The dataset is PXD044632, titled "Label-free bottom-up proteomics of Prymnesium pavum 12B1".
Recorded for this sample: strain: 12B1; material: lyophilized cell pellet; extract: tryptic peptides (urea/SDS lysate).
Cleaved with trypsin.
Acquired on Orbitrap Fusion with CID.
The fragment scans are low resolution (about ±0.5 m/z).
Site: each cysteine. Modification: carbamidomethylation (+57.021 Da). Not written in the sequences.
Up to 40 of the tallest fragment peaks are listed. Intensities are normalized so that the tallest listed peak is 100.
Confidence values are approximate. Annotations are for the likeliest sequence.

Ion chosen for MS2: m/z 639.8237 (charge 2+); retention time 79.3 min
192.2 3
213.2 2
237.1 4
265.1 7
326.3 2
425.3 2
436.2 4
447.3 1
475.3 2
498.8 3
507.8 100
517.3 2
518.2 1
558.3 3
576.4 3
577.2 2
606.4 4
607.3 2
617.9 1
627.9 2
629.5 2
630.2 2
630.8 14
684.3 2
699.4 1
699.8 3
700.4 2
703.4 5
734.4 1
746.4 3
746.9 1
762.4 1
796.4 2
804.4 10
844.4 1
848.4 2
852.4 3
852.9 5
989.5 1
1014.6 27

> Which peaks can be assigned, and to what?
517.3 (y_4), 703.4 (y_5 +W), 804.4 (y_6 +T), 1014.6 (y_8 +PI), 507.8 (y_8^2), 265.1 (b_2 +YT), 475.3 (b_4 +PI), 576.4 (b_5 +T), 762.4 (b_6 +W), 989.5 (b_8 +QV), 498.8 (y_8-H2O^2), 237.1 (a_2), 630.8 (precursor-H2O^2)

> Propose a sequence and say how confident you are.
{"YTPITWQVDR": 0.99}

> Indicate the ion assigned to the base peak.
What appears at m/z 507.8 is y_8^2, namely the last 8 residues (PITWQVDR), charge 2+.

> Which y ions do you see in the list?
y4, y5, y6 and y8.

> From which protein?
Uncharacterized protein (AB1Y20_020855, A0AB34JUR4), residues 557 to 566; the same sequence is also encoded elsewhere (other genes: 1).

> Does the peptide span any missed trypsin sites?
Zero missed sites.